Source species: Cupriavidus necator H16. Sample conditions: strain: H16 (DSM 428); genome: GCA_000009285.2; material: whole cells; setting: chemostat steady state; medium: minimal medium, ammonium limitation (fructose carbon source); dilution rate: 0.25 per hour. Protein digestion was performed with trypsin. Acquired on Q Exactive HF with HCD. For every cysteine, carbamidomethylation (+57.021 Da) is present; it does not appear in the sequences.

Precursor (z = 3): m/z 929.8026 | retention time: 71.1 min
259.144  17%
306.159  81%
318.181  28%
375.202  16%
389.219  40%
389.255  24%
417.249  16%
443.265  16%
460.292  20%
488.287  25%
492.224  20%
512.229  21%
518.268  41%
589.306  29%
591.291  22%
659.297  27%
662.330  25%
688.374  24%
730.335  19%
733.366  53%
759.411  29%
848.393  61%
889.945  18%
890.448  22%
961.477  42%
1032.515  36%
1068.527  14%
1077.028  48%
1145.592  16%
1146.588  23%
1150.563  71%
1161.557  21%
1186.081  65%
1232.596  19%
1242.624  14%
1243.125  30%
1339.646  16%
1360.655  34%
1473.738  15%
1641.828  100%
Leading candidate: VGFLAFGSMVHPALGAAEALDAAVADMR
Assignment confidence: 99%
Competing matches: none in contention
Modified residues: none
Intensity explained: 76%
Bonds covered: 18 of 27
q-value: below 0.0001
Protein: 1-deoxy-D-xylulose-5-phosphate synthase (dxs, Q0K860)
Precursor neutral mass: 2786.386 Da
Order not fixed by the main ion series: V1-F3, G7-V10, P12-A13, G15-A16, A25-D26, M27-R28
Assignments:
1641.828: y17
306.159: y2
1150.563: y23^2+
1186.081: y24^2+
848.393: y8
733.366: y7
1077.028: y22^2+
961.477: y9
389.219: internal-GFLA
1032.515: y10
1360.655: y14
1243.125: y25^2+ 13C
318.181: internal-GFL
662.330: y6
488.287: b5
389.255: a4
890.448: y18^2+ 13C
591.291: y5
1161.557: y11
492.224: y4
460.292: a5
1232.596: y12
889.945: y18^2+
417.249: b4
1473.738: y15
1242.624: y25^2+
Another precursor seems to contribute: AGSPLVVALGENEAFLASDALAVAGTANR, charge 3, m/z 928.82; its peaks: y5 518.268, y6 589.306, y7 688.374, y8 759.411, y12 1145.592